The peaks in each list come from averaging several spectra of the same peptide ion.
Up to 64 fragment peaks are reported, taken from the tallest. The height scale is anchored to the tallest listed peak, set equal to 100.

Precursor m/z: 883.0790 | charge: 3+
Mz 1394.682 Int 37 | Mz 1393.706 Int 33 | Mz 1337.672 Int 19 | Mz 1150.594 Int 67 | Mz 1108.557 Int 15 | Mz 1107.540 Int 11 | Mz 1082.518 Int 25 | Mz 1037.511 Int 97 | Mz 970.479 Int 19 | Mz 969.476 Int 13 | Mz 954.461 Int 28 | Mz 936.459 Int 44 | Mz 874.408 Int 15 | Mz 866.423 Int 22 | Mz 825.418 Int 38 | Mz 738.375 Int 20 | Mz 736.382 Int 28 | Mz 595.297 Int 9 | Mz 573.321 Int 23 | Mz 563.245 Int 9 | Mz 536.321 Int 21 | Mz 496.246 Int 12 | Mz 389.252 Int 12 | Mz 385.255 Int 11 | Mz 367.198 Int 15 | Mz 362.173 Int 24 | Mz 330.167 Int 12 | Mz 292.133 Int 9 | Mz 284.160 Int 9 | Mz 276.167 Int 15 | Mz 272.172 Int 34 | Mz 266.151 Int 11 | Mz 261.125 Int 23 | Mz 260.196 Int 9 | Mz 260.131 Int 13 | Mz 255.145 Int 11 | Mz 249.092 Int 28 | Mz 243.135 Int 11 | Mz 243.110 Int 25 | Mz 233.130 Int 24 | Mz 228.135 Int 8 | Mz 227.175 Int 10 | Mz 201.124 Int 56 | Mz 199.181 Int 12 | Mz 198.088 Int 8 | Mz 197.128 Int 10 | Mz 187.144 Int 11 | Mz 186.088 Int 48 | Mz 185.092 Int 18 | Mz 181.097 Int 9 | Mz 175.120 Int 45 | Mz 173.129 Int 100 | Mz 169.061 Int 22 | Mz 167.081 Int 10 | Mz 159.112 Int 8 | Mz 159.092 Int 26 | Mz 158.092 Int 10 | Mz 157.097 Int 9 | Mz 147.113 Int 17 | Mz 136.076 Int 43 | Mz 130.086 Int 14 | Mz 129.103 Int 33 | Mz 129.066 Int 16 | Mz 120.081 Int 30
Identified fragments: y1+ +R 175.120 | y2+ +T 276.167 | y3+ +L 389.252 | y4+ +F 536.321 | y6+ +SD 738.375 | y7+ +S 825.418 | y8+ +E 954.461 | y9+ +Q 1082.518 | b2+ +TV 201.124 | b3+ +E 330.167 | y1-NH3+ 158.092 | b5-H2O+ 496.246 | a2+ 173.129 | internal-PSV-H2O 266.151 | internal-PSV 284.160 | internal-TLM[Oxidation] 362.173 | Imm-F 120.081
Best match: TVEPSVTQTLM[Oxidation]NTM[Oxidation]QESSDFLTR (prob. 0.90)
Monoisotopic mass: 2646.2153 Da
Explained intensity: 32%
Backbone bonds with an ion: 10 of 22

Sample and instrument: The sample is from Escherichia coli. Dissociation method: HCD.